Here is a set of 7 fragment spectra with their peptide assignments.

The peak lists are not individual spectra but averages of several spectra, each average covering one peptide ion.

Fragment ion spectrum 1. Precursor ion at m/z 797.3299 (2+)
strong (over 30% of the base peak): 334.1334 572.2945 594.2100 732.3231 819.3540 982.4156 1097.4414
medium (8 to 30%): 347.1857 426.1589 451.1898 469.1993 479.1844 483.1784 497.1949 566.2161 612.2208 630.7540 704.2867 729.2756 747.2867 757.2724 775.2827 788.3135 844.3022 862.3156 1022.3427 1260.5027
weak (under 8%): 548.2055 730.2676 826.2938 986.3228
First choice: EGFYDYSC[Carbamidomethyl]PQAEK, probability 99%
Elemental formula: C70H96N16O25S
Intensity explained: 92%
Explained peaks: y3 = 347.1857 | y5 = 572.2945 | y6 = 732.3231 | y7 = 819.3540 | y8 = 982.4156 | y9 = 1097.4414 | y10 = 1260.5027 | y10^2 = 630.7540 | y11^2 = 704.2867 | b3 = 334.1334 | b4 = 497.1949 | b5 = 612.2208 | b6 = 775.2827 | b7 = 862.3156 | b8 = 1022.3427 | b4-18 = 479.1844 | b5-18 = 594.2100 | b6-18 = 757.2724 | b7-18 = 844.3022 | a4 = 469.1993 | a6 = 747.2867 | precursor-18^2 = 788.3135 | internal FYD = 426.1589 | internal GFYD = 483.1784

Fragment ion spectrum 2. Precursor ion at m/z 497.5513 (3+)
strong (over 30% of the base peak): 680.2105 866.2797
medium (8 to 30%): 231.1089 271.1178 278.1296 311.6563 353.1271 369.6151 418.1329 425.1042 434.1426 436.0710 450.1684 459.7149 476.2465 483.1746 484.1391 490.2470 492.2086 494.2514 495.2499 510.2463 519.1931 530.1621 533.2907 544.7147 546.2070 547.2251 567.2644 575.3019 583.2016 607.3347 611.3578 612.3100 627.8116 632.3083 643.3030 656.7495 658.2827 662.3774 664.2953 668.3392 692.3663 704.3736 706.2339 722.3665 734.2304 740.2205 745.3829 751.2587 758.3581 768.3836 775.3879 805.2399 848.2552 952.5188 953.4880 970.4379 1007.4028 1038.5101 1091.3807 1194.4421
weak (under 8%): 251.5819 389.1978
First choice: ENDHSDADIEFAK, probability 90%
Elemental formula: C62H91N17O26
Intensity explained: 32%
Explained peaks: y4 = 494.2514 | y5 = 607.3347 | y6 = 722.3665 | b5 = 583.2016 | y4-18 = 476.2465 | y6-18 = 704.3736 | y7-18 = 775.3879 | b6-18 = 680.2105 | b7-18 = 751.2587 | b8-18 = 866.2797 | b8-17^2 = 434.1426

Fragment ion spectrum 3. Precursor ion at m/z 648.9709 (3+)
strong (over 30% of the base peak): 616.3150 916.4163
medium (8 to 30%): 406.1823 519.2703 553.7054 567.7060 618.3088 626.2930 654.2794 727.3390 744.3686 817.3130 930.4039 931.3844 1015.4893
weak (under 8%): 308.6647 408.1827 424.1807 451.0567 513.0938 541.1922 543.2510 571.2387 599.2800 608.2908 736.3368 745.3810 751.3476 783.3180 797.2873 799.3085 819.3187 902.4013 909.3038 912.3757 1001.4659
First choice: FEFFMDLVGDQPIC[Carbamidomethyl]AR, probability 99%
Elemental formula: C88H129N21O25S2
Intensity explained: 71%
Explained peaks: y3 = 406.1823 | y4 = 519.2703 | y5 = 616.3150 | y5^2 = 308.6647 | y6 = 744.3686 | y8 = 916.4163 | y9 = 1015.4893 | b3 = 424.1807 | b4 = 571.2387 | b6 = 817.3130 | b7 = 930.4039 | y5-17 = 599.2800 | y6-17 = 727.3390 | b6-18 = 799.3085 | b7-18 = 912.3757 | a4 = 543.2510 | a7 = 902.4013 | y6 isotope = 745.3810

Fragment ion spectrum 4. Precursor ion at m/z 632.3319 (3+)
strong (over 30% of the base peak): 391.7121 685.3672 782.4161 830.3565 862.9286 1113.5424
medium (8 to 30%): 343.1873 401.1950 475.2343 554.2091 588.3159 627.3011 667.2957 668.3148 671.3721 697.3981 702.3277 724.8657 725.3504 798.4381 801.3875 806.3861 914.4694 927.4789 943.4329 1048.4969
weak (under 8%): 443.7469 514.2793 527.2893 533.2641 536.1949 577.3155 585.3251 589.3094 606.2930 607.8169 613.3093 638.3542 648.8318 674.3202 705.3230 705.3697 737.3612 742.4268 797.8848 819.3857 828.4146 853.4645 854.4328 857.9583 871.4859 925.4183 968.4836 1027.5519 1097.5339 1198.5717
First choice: GILYLHTEADPPIYHR, probability 99%
Elemental formula: C88H131N23O24
Intensity explained: 60%
Explained peaks: y3 = 475.2343 | y4 = 588.3159 | y5 = 685.3672 | y5^2 = 343.1873 | y6 = 782.4161 | y6^2 = 391.7121 | y8 = 968.4836 | y10 = 1198.5717 | y11^2 = 668.3148 | y13^2 = 806.3861 | y14^2 = 862.9286 | y15^3 = 613.3093 | b6 = 697.3981 | b7 = 798.4381 | b8 = 927.4789 | b10 = 1113.5424 | internal LYLH = 527.2893 | y4 isotope = 589.3094

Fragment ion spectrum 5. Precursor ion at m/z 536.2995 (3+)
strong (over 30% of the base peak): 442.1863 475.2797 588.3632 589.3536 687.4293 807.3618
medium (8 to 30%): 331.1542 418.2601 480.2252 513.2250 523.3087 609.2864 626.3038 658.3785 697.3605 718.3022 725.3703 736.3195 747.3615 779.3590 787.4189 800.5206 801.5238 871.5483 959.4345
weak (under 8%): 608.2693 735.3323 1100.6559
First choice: FFPDTQALVLGALSK, probability 99%
Elemental formula: C76H119N17O21
Intensity explained: 72%
Explained peaks: y4 = 418.2601 | y5 = 475.2797 | y6 = 588.3632 | y7 = 687.4293 | y8 = 800.5206 | y9 = 871.5483 | y11 = 1100.6559 | b5 = 608.2693 | b6 = 736.3195 | b7 = 807.3618 | b6-18 = 718.3022 | a7 = 779.3590 | internal PDTQ = 442.1863 | internal PDTQA = 513.2250 | internal PDTQAL = 626.3038

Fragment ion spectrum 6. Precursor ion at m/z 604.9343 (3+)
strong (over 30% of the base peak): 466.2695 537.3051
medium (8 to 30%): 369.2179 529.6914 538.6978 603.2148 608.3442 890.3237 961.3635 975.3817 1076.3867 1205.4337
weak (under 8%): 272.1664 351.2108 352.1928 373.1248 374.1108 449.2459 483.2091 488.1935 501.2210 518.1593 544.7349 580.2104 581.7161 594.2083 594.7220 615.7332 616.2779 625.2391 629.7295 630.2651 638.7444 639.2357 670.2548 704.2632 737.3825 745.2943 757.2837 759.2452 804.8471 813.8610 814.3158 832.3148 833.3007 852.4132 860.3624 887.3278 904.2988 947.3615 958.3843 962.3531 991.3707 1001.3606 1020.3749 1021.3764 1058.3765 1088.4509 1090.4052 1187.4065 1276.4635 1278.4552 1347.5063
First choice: GEGEKEDSEDEAAPPPR, probability 99%
Elemental formula: C73H113N21O33
Intensity explained: 78%
Explained peaks: y2 = 272.1664 | y3 = 369.2179 | y4 = 466.2695 | y5 = 537.3051 | y6 = 608.3442 | y7 = 737.3825 | y8 = 852.4132 | y15^2 = 813.8610 | b4 = 373.1248 | b5 = 501.2210 | b6 = 630.2651 | b7 = 745.2943 | b8 = 832.3148 | b9 = 961.3635 | b10 = 1076.3867 | b10^2 = 538.6978 | b11 = 1205.4337 | b11^2 = 603.2148 | b12 = 1276.4635 | b12^2 = 638.7444 | b13 = 1347.5063 | y3-18 = 351.2108 | y3-17 = 352.1928 | y4-17 = 449.2459 | y15-18^2 = 804.8471 | b5-18 = 483.2091 | b8-18 = 814.3158 | b10-18 = 1058.3765 | b10-18^2 = 529.6914 | b11-18 = 1187.4065 | b11-18^2 = 594.2083 | b12-18^2 = 629.7295 | internal EDE = 374.1108 | b12^2 isotope = 639.2357 | b9 isotope = 962.3531

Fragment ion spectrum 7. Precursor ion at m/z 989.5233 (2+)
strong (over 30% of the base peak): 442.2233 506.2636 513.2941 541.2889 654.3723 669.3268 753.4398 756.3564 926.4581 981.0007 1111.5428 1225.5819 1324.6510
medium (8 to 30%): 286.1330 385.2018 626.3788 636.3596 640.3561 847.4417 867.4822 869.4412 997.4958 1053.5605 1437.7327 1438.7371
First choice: GLDVGVLVNNAGLSYPYAR, probability 99%
Elemental formula: C89H140N24O27
Intensity explained: 95%
Explained peaks: y4 = 506.2636 | y5 = 669.3268 | y6 = 756.3564 | y7 = 869.4412 | y8 = 926.4581 | y9 = 997.4958 | y10 = 1111.5428 | y11 = 1225.5819 | y12 = 1324.6510 | y13 = 1437.7327 | b3 = 286.1330 | b4 = 385.2018 | b5 = 442.2233 | b6 = 541.2889 | b7 = 654.3723 | b8 = 753.4398 | b9 = 867.4822 | b7-18 = 636.3596 | a6 = 513.2941 | a7 = 626.3788 | precursor-17^2 = 981.0007 | y13 isotope = 1438.7371

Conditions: The sample derives from Zea mays. Fragmentation = CID.